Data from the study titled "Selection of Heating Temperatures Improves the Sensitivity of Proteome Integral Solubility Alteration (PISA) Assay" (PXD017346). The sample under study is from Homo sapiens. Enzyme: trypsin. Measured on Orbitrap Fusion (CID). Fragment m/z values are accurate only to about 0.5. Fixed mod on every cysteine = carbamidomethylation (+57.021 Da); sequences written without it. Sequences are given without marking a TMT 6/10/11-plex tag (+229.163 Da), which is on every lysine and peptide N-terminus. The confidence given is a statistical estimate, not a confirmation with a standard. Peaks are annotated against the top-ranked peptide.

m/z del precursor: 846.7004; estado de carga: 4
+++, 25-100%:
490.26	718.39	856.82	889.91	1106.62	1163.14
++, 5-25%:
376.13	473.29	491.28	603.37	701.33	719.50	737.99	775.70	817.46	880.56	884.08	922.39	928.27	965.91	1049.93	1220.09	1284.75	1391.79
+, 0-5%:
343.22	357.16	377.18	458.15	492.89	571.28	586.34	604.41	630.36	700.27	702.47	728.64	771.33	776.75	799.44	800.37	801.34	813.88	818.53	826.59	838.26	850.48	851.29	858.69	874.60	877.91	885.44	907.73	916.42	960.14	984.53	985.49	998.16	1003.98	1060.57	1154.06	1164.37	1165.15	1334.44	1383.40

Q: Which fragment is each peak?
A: y1 = 376.13, y2 = 490.26, y3 = 603.37, y4 = 718.39, y5 = 817.46, y7 = 1060.57, y13(2+) = 884.08, b3 = 571.28, b6 = 885.44, b7 = 984.53, b14(2+) = 916.42, b15(2+) = 985.49, b19(2+) = 1220.09, y2-NH3 = 473.29, y4-NH3 = 701.33, y1+i = 377.18, y2+i = 491.28, y3+i = 604.41, y4-NH3+i = 702.47, y4+i = 719.50, y5+i = 818.53

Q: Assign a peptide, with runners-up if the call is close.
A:
#1 VLESINVQM[Oxidation]DENTLHEILNEVDLNK - confident

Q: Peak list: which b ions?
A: b3, b6, b7, b14, b15 and b19.

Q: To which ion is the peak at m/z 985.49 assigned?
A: You are looking at b15(2+) at m/z 985.49, which corresponds to the first 15 residues (VLESINVQMDENTLH), charge 2+.

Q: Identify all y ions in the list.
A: y1, y2, y3, y4, y5, y7 and y13.

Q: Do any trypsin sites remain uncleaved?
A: No site was missed.